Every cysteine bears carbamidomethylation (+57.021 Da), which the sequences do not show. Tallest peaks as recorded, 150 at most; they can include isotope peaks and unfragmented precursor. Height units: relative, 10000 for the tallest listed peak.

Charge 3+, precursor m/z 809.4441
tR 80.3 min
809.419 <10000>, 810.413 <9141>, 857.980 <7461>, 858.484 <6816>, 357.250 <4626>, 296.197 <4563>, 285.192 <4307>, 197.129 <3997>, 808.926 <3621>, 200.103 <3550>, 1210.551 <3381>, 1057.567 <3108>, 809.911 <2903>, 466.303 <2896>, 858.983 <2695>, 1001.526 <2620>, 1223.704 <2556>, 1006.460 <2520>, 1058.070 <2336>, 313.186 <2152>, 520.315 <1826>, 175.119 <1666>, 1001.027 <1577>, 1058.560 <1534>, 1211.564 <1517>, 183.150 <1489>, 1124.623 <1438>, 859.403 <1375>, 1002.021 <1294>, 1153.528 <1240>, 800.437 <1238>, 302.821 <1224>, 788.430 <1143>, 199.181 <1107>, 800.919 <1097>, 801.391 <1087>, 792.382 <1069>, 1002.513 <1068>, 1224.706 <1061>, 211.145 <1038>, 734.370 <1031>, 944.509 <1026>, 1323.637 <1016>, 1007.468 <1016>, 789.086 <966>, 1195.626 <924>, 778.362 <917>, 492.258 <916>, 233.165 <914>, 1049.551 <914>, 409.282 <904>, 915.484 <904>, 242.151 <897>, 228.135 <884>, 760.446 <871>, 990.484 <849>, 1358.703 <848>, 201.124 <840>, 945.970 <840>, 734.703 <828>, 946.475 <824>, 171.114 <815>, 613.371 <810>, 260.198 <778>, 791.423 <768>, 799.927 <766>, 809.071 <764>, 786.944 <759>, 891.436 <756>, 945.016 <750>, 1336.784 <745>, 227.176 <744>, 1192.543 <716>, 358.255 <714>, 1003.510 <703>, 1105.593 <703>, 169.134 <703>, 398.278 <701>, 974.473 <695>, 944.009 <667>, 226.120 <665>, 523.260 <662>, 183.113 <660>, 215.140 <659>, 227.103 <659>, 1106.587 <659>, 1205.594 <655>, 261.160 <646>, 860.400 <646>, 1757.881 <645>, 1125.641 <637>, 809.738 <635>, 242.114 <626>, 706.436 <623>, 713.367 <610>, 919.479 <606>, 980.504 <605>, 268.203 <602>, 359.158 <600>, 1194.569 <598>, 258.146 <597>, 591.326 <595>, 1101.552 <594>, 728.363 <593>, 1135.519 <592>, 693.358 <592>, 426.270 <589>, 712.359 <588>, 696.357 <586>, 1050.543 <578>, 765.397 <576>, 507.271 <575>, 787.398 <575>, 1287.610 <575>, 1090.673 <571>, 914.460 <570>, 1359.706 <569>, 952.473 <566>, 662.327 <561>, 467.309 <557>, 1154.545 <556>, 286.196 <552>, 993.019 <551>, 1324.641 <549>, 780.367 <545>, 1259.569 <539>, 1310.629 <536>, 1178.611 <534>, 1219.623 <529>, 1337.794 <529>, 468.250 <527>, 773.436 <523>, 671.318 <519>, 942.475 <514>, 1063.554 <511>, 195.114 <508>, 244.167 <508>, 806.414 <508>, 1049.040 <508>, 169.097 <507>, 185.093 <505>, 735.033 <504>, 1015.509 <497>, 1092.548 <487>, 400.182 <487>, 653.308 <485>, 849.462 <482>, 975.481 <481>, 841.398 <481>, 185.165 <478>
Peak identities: 857.980 is y15++, 858.484 is y15++ 13C, 357.250 is y3, 285.192 is a4, 200.103 is b3, 1057.567 is y19++, 858.983 is y15++ 13C2, 1001.526 is y18++ 13C, 1223.704 is y10, 1058.070 is y19++ 13C, 313.186 is b4, 520.315 is y4, 1001.027 is y18++, 1124.623 is y9, 1002.021 is y18++ 13C2, 800.437 is y14-H2O++, 792.382 is b9-NH3, 1224.706 is y10 13C, 944.509 is y17++ 13C, 492.258 is internal-PGSHI, 1049.551 is y19-NH3++ 13C, 915.484 is y16++, 242.151 is internal-AGI, 260.198 is y2, 945.016 is y17++ 13C2, 1336.784 is y11, 358.255 is y3 13C, 1105.593 is y20-NH3++, 398.278 is a5, 944.009 is y17++, 242.114 is internal-PGS, 591.326 is internal-PGSHIV, 693.358 is b15-H2O++, 426.270 is b5, 712.359 is b8, 286.196 is a4 13C, 1337.794 is y11 13C, 1049.040 is y19-NH3++, 400.182 is internal-LNGD, 849.462 is y15-NH3++
Sequence: AAGILNGDPGSHIVTNIYLYPIK
Posterior probability: 0.99
Not ruled out: nothing close
Modifications: none
Theoretical neutral mass: 2425.3005 Da
Error: +4.1 ppm
Intensity explained: 36%
Cleavages seen: 12 of 22
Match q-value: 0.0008
Protein: Molybdenum cofactor sulfurase (Mocos, Q14CH1)
Organism: Mus musculus
Observed mass: 2425.310 Da

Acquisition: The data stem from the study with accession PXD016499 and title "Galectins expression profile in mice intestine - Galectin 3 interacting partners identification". In terms of species, the sample is from Mus musculus. The sample: strain: C57BL/6; material: jejunum enterocytes. Protein cleavage by trypsin. Fragmented by HCD.